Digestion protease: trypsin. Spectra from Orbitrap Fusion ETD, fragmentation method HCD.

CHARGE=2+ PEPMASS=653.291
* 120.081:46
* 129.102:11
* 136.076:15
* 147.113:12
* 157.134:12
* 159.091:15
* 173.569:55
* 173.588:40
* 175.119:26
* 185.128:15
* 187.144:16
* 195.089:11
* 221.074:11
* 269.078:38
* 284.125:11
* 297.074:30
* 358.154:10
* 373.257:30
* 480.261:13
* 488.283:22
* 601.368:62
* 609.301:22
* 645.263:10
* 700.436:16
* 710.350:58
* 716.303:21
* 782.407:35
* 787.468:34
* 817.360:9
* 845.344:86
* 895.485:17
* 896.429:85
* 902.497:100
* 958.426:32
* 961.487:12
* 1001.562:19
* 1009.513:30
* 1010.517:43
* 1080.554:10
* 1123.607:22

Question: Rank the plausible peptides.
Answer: FC[+45.9877]IWTESAFR - firm, 99%

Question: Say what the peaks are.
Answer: 175.119 is y1 +R | 480.261 is y4 +SAF | 609.301 is y5 +E | 710.350 is y6 +T | 896.429 is y7 +W | 1009.513 is y8 +I | 297.074 is b2 +FC[+45.9877] | 269.078 is a2 | 120.081 is imm(F) | 159.091 is imm(W)
Probably co-isolated: GHYTEGAELVDSVLDVVR, 3+, precursor 653.67. Ions: 195.089 is b2 | 358.154 is b3 | 373.257 is y3 | 488.283 is y4 | 601.368 is y5 | 645.263 is b6 | 700.436 is y6 | 716.303 is b7 | 787.468 is y7 | 845.344 is b8 | 902.497 is y8 | 958.426 is b9 | 1001.562 is y9